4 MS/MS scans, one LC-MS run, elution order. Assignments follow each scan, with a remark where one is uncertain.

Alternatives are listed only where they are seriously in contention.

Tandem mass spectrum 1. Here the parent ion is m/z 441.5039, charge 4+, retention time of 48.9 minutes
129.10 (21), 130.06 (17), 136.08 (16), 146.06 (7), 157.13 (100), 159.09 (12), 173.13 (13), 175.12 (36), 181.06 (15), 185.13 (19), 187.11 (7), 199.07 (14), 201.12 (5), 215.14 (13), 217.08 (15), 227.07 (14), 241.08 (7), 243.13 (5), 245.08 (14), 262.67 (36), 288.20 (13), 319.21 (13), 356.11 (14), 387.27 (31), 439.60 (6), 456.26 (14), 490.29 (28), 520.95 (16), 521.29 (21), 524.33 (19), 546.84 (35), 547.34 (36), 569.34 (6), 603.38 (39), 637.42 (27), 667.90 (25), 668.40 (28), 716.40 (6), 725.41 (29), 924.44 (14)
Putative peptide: AIEN[Deamidated]ELLARN[Deamidated]IHVIR
Confidence in the match: 95%
PTMs: deamidation on N4 and deamidation on N10
Bonds covered: 11 of 14
Ion assignments:
129.10 21 ?
130.06 17 ?
136.08 16 ?
146.06 7 ?
157.13 100 a2
159.09 12 ?
173.13 13 ?
175.12 36 y1
181.06 15 ?
185.13 19 b2
187.11 7 ?
199.07 14 ?
201.12 5 ?
215.14 13 IE-CO internal
217.08 15 EN[Deamidated]-CO internal
227.07 14 EN[Deamidated]-H2O internal
241.08 7 ?
243.13 5 IE internal
245.08 14 EN[Deamidated] internal
262.67 36 y4 2+
288.20 13 y2
319.21 13 y5 2+
356.11 14 ?
387.27 31 y3
439.60 6 ?
456.26 14 LARN[Deamidated] internal
490.29 28 y8 2+
520.95 16 ?
521.29 21 ?
524.33 19 y4
546.84 35 y9 2+
547.34 36 y9 2+ isotope
569.34 6 ?
603.38 39 y10 2+
637.42 27 y5
667.90 25 y11 2+
668.40 28 y11 2+ isotope
716.40 6 y12-H2O 2+
725.41 29 y12 2+
924.44 14 ?

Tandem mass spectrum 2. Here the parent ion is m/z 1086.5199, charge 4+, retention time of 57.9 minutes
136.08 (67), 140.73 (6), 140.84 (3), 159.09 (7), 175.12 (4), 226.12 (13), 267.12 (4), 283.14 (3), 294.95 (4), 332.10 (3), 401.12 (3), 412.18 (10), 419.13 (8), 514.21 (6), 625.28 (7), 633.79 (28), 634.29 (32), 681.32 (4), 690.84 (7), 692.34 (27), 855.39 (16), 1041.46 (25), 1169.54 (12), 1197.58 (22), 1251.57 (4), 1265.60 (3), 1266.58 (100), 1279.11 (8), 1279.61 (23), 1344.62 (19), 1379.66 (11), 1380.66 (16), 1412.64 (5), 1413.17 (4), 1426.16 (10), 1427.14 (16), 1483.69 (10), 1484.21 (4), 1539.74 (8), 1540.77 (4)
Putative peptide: [Carbamidomethyl]-C[Carbamidomethyl]NSIKVEGGTWAVYERPNFAGYMYILPQGEYPEYQR
Confidence in the match: 35%
Ion assignments:
136.08 67 Y immonium
140.73 6 ?
140.84 3 ?
159.09 7 W immonium
175.12 4 y1
226.12 13 PQ internal
267.12 4 ?
283.14 3 PQG internal
294.95 4 ?
332.10 3 b2
401.12 3 b3-H2O
412.18 10 PQGE internal
419.13 8 b3
514.21 6 b4-H2O
625.28 7 y10-NH3 2+
633.79 28 y10 2+
634.29 32 y10 2+ isotope
681.32 4 ?
690.84 7 ?
692.34 27 y5
855.39 16 y6
1041.46 25 y8
1169.54 12 ?
1197.58 22 b21 2+
1251.57 4 ?
1265.60 3 ?
1266.58 100 y10
1279.11 8 b22 2+
1279.61 23 ?
1344.62 19 b23 2+
1379.66 11 y11
1380.66 16 y11 isotope
1412.64 5 ?
1413.17 4 ?
1426.16 10 b24 2+
1427.14 16 ?
1483.69 10 y24-NH3 2+
1484.21 4 ?
1539.74 8 ?
1540.77 4 ?

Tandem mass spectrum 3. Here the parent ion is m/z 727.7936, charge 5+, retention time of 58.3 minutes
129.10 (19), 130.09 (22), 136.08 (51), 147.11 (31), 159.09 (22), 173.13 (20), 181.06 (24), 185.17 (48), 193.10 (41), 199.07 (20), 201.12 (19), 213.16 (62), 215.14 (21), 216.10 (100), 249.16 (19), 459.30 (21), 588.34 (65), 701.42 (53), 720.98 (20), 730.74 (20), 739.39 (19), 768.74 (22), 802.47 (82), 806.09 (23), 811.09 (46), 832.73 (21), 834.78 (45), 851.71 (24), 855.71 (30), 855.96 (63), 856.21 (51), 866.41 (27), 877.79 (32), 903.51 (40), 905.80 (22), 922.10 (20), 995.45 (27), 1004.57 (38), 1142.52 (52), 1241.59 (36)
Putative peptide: SQLEEGREVLSHLQAQRVELQAQTTTLEQAIK picked at isotope +1
Confidence in the match: 75%
Ion assignments:
129.10 19 y1-H2O
130.09 22 y1-NH3
136.08 51 ?
147.11 31 y1
159.09 22 ?
173.13 20 ?
181.06 24 ?
185.17 48 ?
193.10 41 ?
199.07 20 b2-NH3
201.12 19 ?
213.16 62 ?
215.14 21 ?
216.10 100 b2
249.16 19 ?
459.30 21 y4
588.34 65 y5
701.42 53 y6
720.98 20 ?
730.74 20 ?
739.39 19 ?
768.74 22 ?
802.47 82 y7
806.09 23 ?
811.09 46 b21 3+
832.73 21 ?
834.78 45 b22 3+
851.71 24 ?
855.71 30 ?
855.96 63 ?
856.21 51 ?
866.41 27 ?
877.79 32 ?
903.51 40 y8
905.80 22 ?
922.10 20 ?
995.45 27 ?
1004.57 38 y9
1142.52 52 ?
1241.59 36 ?

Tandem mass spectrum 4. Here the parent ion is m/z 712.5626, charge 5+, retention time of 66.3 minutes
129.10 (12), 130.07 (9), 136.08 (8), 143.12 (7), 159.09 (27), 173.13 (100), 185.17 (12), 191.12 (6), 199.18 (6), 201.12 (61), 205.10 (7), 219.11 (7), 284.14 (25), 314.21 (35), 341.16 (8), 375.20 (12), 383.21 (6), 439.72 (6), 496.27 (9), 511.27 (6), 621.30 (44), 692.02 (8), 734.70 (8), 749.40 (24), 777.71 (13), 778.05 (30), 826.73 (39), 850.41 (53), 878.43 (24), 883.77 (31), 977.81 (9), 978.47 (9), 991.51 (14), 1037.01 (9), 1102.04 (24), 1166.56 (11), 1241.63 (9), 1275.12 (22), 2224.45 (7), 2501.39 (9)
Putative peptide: SIIVSAGPWVAFEQ[Deamidated]SNFRGEMFILEKGEYPR
Confidence in the match: 65%
Close rivals: SIIVSAGPWVAFEQSN[Deamidated]FRGEMFILEKGEYPR (confidence 10%); SIIVSAGPWVAFEQSNFRGEMFILEKGEYPR picked at isotope +1 (confidence 5%)
Ion assignments, assuming the first:
129.10 12 ?
130.07 9 ?
136.08 8 Y immonium
143.12 7 ?
159.09 27 W immonium
173.13 100 a2
185.17 12 ?
191.12 6 AF-CO internal
199.18 6 ?
201.12 61 b2
205.10 7 ?
219.11 7 AF internal
284.14 25 PW internal
314.21 35 b3
341.16 8 GPW internal
375.20 12 y6 2+
383.21 6 PWV internal
439.72 6 y7 2+
496.27 9 y8 2+
511.27 6 ?
621.30 44 y5
692.02 8 ?
734.70 8 y18 3+
749.40 24 y6
777.71 13 y19 3+
778.05 30 y19 3+ isotope
826.73 39 y20 3+
850.41 53 y21 3+
878.43 24 y7
883.77 31 ?
977.81 9 y24 3+
978.47 9 ?
991.51 14 y8
1037.01 9 y17 2+
1102.04 24 ?
1166.56 11 ?
1241.63 9 ?
1275.12 22 y21 2+
2224.45 7 ?
2501.39 9 ?

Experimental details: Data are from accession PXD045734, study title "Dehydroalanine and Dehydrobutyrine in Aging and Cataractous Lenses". Species of origin: Homo sapiens. Sample details: material: lens fiber cells; extract: urea-insoluble fraction; lens region: inner nucleus. The enzyme used for digestion was trypsin. Instrument: Q Exactive (fragmentation by HCD).